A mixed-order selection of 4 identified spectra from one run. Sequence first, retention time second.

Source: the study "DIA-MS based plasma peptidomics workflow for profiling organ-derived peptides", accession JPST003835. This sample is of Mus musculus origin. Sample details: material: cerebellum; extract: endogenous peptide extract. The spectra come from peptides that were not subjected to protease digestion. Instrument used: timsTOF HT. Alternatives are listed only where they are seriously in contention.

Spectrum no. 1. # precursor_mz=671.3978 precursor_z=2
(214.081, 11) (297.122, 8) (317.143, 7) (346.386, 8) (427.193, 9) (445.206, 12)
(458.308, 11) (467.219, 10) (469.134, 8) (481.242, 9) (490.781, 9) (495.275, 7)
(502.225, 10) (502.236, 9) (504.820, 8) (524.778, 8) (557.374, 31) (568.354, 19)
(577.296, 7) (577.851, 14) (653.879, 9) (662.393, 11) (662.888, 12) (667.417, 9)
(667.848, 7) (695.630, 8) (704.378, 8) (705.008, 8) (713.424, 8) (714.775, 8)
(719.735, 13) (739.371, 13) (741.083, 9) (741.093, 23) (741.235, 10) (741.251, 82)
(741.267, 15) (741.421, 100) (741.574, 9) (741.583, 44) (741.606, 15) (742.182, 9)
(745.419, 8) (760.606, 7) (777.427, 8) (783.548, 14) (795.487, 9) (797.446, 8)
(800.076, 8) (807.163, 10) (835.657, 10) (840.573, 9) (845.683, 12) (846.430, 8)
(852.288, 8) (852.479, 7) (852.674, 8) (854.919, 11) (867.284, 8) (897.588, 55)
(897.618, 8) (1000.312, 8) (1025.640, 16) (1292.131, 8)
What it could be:
1. STQQGGLIVGIIR - near certain
Matched peaks:
(214.081, 11)(unknown) (297.122, 8)(unknown) (317.143, 7)(b3) (346.386, 8)(unknown) (427.193, 9)(b4-H2O) (445.206, 12)(b4)
(458.308, 11)(y4) (467.219, 10)(unknown) (469.134, 8)(unknown) (481.242, 9)(unknown) (490.781, 9)(unknown) (495.275, 7)(unknown)
(502.225, 10)(b5) (502.236, 9)(unknown) (504.820, 8)(y10-NH3++) (524.778, 8)(unknown) (557.374, 31)(y5) (568.354, 19)(unknown)
(577.296, 7)(unknown) (577.851, 14)(unknown) (653.879, 9)(unknown) (662.393, 11)(parent-H2O++) (662.888, 12)(parent-NH3++) (667.417, 9)(unknown)
(667.848, 7)(unknown) (695.630, 8)(unknown) (704.378, 8)(unknown) (705.008, 8)(unknown) (713.424, 8)(unknown) (714.775, 8)(unknown)
(719.735, 13)(unknown) (739.371, 13)(unknown) (741.083, 9)(unknown) (741.093, 23)(unknown) (741.235, 10)(unknown) (741.251, 82)(unknown)
(741.267, 15)(unknown) (741.421, 100)(unknown) (741.574, 9)(unknown) (741.583, 44)(unknown) (741.606, 15)(unknown) (742.182, 9)(unknown)
(745.419, 8)(unknown) (760.606, 7)(unknown) (777.427, 8)(unknown) (783.548, 14)(y7) (795.487, 9)(unknown) (797.446, 8)(unknown)
(800.076, 8)(unknown) (807.163, 10)(unknown) (835.657, 10)(unknown) (840.573, 9)(y8) (845.683, 12)(unknown) (846.430, 8)(unknown)
(852.288, 8)(unknown) (852.479, 7)(unknown) (852.674, 8)(unknown) (854.919, 11)(unknown) (867.284, 8)(unknown) (897.588, 55)(y9)
(897.618, 8)(unknown) (1000.312, 8)(unknown) (1025.640, 16)(y10) (1292.131, 8)(unknown)
Recorded at 34.0 min

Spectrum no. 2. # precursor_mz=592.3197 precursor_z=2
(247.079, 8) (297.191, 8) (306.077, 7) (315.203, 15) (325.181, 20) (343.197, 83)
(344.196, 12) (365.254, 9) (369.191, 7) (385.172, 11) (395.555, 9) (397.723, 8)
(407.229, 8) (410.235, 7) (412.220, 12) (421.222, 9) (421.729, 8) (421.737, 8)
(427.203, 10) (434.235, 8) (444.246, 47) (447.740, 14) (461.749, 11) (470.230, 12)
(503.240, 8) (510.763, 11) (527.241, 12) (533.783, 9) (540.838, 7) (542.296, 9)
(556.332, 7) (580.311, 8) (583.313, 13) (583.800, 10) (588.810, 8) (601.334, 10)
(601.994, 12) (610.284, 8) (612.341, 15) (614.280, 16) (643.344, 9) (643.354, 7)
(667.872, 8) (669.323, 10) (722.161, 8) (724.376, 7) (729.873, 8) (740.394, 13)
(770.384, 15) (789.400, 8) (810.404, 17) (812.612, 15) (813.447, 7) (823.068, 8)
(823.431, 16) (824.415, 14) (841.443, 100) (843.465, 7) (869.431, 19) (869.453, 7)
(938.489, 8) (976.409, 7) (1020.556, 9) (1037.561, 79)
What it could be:
1. VKSPEAQTPVQ - near certain
Matched peaks:
(247.079, 8)(unknown) (297.191, 8)(b3-H2O) (306.077, 7)(unknown) (315.203, 15)(b3) (325.181, 20)(unknown) (343.197, 83)(y3)
(344.196, 12)(unknown) (365.254, 9)(unknown) (369.191, 7)(unknown) (385.172, 11)(SPEA internal) (395.555, 9)(unknown) (397.723, 8)(unknown)
(407.229, 8)(unknown) (410.235, 7)(unknown) (412.220, 12)(b8-H2O++) (421.222, 9)(b8++) (421.729, 8)(unknown) (421.737, 8)(unknown)
(427.203, 10)(unknown) (434.235, 8)(unknown) (444.246, 47)(y4) (447.740, 14)(unknown) (461.749, 11)(unknown) (470.230, 12)(unknown)
(503.240, 8)(unknown) (510.763, 11)(b10-NH3++) (527.241, 12)(unknown) (533.783, 9)(y10-H2O++) (540.838, 7)(unknown) (542.296, 9)(unknown)
(556.332, 7)(unknown) (580.311, 8)(unknown) (583.313, 13)(parent-H2O++) (583.800, 10)(parent-NH3++) (588.810, 8)(unknown) (601.334, 10)(unknown)
(601.994, 12)(unknown) (610.284, 8)(unknown) (612.341, 15)(b6) (614.280, 16)(unknown) (643.344, 9)(y6) (643.354, 7)(unknown)
(667.872, 8)(unknown) (669.323, 10)(unknown) (722.161, 8)(unknown) (724.376, 7)(unknown) (729.873, 8)(unknown) (740.394, 13)(b7)
(770.384, 15)(unknown) (789.400, 8)(unknown) (810.404, 17)(unknown) (812.612, 15)(unknown) (813.447, 7)(a8) (823.068, 8)(unknown)
(823.431, 16)(b8-H2O) (824.415, 14)(b8-NH3) (841.443, 100)(b8) (843.465, 7)(unknown) (869.431, 19)(y8) (869.453, 7)(unknown)
(938.489, 8)(b9) (976.409, 7)(unknown) (1020.556, 9)(unknown) (1037.561, 79)(b10)
Recorded at 9.6 min

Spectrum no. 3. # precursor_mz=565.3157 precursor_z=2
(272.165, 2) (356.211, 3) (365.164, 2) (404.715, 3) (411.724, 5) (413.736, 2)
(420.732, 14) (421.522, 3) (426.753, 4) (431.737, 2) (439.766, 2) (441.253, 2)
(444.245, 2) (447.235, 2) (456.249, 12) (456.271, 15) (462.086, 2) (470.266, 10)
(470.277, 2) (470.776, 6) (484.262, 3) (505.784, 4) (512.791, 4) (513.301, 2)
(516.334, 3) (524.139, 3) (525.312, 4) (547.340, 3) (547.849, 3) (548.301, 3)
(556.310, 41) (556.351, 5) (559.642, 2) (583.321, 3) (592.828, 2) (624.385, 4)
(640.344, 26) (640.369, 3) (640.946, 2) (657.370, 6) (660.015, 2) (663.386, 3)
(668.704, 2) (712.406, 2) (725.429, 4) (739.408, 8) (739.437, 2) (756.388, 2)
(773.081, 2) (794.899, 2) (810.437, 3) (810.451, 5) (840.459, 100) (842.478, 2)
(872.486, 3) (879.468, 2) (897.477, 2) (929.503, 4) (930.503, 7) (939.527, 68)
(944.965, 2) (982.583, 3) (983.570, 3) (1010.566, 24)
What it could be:
1. SLGPRITDVAT - near certain
Matched peaks:
(272.165, 2)(y3-H2O) (356.211, 3)(unknown) (365.164, 2)(unknown) (404.715, 3)(unknown) (411.724, 5)(b8-H2O++) (413.736, 2)(unknown)
(420.732, 14)(b8++) (421.522, 3)(unknown) (426.753, 4)(unknown) (431.737, 2)(unknown) (439.766, 2)(unknown) (441.253, 2)(unknown)
(444.245, 2)(unknown) (447.235, 2)(unknown) (456.249, 12)(y9-H2O++) (456.271, 15)(unknown) (462.086, 2)(unknown) (470.266, 10)(b9++)
(470.277, 2)(unknown) (470.776, 6)(unknown) (484.262, 3)(unknown) (505.784, 4)(b10++) (512.791, 4)(y10-H2O++) (513.301, 2)(unknown)
(516.334, 3)(unknown) (524.139, 3)(unknown) (525.312, 4)(unknown) (547.340, 3)(unknown) (547.849, 3)(unknown) (548.301, 3)(unknown)
(556.310, 41)(parent-H2O++) (556.351, 5)(unknown) (559.642, 2)(unknown) (583.321, 3)(PRITD internal) (592.828, 2)(unknown) (624.385, 4)(b6)
(640.344, 26)(unknown) (640.369, 3)(unknown) (640.946, 2)(unknown) (657.370, 6)(unknown) (660.015, 2)(unknown) (663.386, 3)(unknown)
(668.704, 2)(unknown) (712.406, 2)(unknown) (725.429, 4)(b7) (739.408, 8)(unknown) (739.437, 2)(unknown) (756.388, 2)(unknown)
(773.081, 2)(unknown) (794.899, 2)(unknown) (810.437, 3)(unknown) (810.451, 5)(unknown) (840.459, 100)(b8) (842.478, 2)(unknown)
(872.486, 3)(y8) (879.468, 2)(unknown) (897.477, 2)(unknown) (929.503, 4)(y9) (930.503, 7)(unknown) (939.527, 68)(b9)
(944.965, 2)(unknown) (982.583, 3)(unknown) (983.570, 3)(unknown) (1010.566, 24)(b10)
Recorded at 22.2 min

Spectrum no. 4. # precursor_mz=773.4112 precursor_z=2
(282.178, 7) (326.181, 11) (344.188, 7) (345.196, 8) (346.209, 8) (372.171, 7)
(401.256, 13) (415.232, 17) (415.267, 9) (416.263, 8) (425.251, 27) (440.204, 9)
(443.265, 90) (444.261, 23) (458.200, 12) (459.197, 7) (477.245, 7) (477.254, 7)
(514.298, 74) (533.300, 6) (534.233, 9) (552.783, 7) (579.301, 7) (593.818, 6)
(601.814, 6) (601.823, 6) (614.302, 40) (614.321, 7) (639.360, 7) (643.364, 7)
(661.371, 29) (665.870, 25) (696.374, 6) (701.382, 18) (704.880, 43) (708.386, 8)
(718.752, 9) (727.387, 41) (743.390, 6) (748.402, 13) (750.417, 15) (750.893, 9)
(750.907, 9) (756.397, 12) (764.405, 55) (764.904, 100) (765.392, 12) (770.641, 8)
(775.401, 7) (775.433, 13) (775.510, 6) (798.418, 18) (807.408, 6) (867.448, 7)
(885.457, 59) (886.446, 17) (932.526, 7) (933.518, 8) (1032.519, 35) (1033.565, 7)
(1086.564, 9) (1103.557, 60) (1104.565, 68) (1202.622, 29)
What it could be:
1. GSAKVAFSAIRSTNH - near certain
Matched peaks:
(282.178, 7)(unknown) (326.181, 11)(b4-H2O) (344.188, 7)(b4) (345.196, 8)(unknown) (346.209, 8)(unknown) (372.171, 7)(unknown)
(401.256, 13)(unknown) (415.232, 17)(unknown) (415.267, 9)(a5) (416.263, 8)(unknown) (425.251, 27)(b5-H2O) (440.204, 9)(unknown)
(443.265, 90)(b5) (444.261, 23)(unknown) (458.200, 12)(y4) (459.197, 7)(unknown) (477.245, 7)(unknown) (477.254, 7)(unknown)
(514.298, 74)(b6) (533.300, 6)(unknown) (534.233, 9)(unknown) (552.783, 7)(unknown) (579.301, 7)(unknown) (593.818, 6)(unknown)
(601.814, 6)(y11++) (601.823, 6)(unknown) (614.302, 40)(y5) (614.321, 7)(unknown) (639.360, 7)(unknown) (643.364, 7)(b7-H2O)
(661.371, 29)(b7) (665.870, 25)(y12++) (696.374, 6)(unknown) (701.382, 18)(y13++) (704.880, 43)(unknown) (708.386, 8)(unknown)
(718.752, 9)(unknown) (727.387, 41)(y6) (743.390, 6)(unknown) (748.402, 13)(b8) (750.417, 15)(unknown) (750.893, 9)(unknown)
(750.907, 9)(unknown) (756.397, 12)(unknown) (764.405, 55)(parent-H2O++) (764.904, 100)(parent-NH3++) (765.392, 12)(unknown) (770.641, 8)(unknown)
(775.401, 7)(unknown) (775.433, 13)(unknown) (775.510, 6)(unknown) (798.418, 18)(y7) (807.408, 6)(unknown) (867.448, 7)(y8-H2O)
(885.457, 59)(y8) (886.446, 17)(unknown) (932.526, 7)(b10) (933.518, 8)(unknown) (1032.519, 35)(y9) (1033.565, 7)(unknown)
(1086.564, 9)(unknown) (1103.557, 60)(y10) (1104.565, 68)(y10 M+1) (1202.622, 29)(y11)
Recorded at 12.8 min